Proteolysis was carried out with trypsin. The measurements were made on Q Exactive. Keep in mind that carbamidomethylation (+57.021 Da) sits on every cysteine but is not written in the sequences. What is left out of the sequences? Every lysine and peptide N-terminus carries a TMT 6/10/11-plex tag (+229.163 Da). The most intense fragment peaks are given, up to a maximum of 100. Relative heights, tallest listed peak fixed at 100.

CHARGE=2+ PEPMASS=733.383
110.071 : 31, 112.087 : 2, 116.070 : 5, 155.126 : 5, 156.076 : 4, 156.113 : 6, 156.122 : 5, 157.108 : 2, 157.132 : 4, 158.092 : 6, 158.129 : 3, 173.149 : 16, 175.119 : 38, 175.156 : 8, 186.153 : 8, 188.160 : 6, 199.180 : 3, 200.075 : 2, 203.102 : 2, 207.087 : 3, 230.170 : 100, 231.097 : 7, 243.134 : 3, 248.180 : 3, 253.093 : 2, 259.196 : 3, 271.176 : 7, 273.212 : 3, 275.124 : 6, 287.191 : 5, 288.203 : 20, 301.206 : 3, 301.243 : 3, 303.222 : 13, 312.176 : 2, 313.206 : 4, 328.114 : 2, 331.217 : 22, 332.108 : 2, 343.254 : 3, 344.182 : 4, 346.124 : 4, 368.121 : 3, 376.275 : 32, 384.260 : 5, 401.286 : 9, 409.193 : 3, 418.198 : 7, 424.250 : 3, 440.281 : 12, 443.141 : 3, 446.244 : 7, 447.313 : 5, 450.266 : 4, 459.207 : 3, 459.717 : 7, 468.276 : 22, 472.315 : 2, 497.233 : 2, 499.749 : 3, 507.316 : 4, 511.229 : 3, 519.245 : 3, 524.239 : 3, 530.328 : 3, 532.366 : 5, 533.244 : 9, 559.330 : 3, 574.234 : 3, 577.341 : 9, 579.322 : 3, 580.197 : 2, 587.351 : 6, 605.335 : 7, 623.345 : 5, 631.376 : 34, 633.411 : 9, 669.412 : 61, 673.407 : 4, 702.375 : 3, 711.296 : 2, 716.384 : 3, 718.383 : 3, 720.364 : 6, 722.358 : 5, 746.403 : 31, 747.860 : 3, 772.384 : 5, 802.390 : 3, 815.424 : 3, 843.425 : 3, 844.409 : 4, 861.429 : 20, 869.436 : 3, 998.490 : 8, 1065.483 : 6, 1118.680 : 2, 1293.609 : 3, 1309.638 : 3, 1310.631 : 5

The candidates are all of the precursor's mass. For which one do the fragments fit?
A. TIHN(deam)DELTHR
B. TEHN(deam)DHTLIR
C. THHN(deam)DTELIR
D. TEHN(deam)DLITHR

(C)
b and y ion matches: 3 for A, 7 for B, 16 for C and 4 for D.

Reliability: high, 99%
What each peak is: 110.07 immonium H | 112.09 immonium R-NH3 | 157.11 y1-H2O | 158.09 y1-NH3 | 175.12 y1 | 203.10 internal TE-CO | 230.17 cleaved tag | 231.10 internal TE | 243.13 internal EL | 253.09 internal HN(deam) | 271.18 y2-NH3 | 275.12 internal HH | 288.20 y2 | 303.22 a1 | 328.11 internal DTE-H2O | 331.22 b1 | 332.11 internal N(deam)DT | 344.18 internal TEL | 346.12 internal DTE | 368.12 internal HN(deam)D | 384.26 y3-NH3 | 401.29 y3 | 409.19 b5-H2O 2+ | 418.20 b5 2+ | 440.28 a2 | 450.27 b2-H2O | 459.21 internal DTEL | 459.72 b6-H2O 2+ | 468.28 b2 | 499.75 y8 2+ | 524.24 b7-H2O 2+ | 530.33 y4 | 533.24 b7 2+ | 577.34 a3 | 605.34 b3 | 631.38 y5 | 720.36 b4 | 746.40 y6 | 843.43 y7-H2O | 844.41 y7-NH3 | 861.43 y7 | 998.49 y8 | 1065.48 b7